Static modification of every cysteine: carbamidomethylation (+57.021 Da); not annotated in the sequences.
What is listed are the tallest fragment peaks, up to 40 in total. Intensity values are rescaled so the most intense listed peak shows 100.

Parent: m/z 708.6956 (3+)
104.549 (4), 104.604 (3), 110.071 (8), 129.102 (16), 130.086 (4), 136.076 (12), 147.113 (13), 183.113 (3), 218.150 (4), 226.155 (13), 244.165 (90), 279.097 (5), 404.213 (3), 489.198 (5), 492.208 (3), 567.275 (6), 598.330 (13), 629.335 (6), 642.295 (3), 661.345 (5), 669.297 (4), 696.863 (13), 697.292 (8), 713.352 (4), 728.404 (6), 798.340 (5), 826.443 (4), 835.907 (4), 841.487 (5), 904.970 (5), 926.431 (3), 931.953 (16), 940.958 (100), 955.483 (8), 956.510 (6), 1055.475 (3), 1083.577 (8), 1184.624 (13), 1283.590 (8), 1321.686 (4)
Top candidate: [Gln->pyro-Glu]-QVYDAHTKEIDLVNRDPK, probability 0.99
Mods: cyclisation to pyroglutamate on the N-terminus | Elemental formula: C93H146N26O31 | Taxon: Homo sapiens | Measured neutral mass: 2123.065 Da
Identified fragments: imm(H) (110.071) | y1-H2O+ (129.102) | y1-NH3+ (130.086) | imm(Y) (136.076) | y1+ (147.113) | a2+ (183.113) | y2-H2O+ (226.155) | y2+ (244.165) | internal YD (279.097) | b4+ (489.198) | y5+ (629.335) | b11++ (642.295) | a6+ (669.297) | b6+ (697.292) | y6+ (728.404) | b7+ (798.340) | y7+ (841.487) | b8+ (926.431) | b16-H2O++ (931.953) | b16++ (940.958) | y8+ (956.510) | b9+ (1055.475) | b11+ (1283.590)

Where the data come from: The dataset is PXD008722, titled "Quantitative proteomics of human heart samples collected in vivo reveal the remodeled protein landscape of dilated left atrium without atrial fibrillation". This sample is of Homo sapiens origin. Sample conditions: material: right atrium biopsy; clinical group: mitral valve regurgitation; fraction: 4. Digested with trypsin. Spectra from Q Exactive, fragmentation method HCD.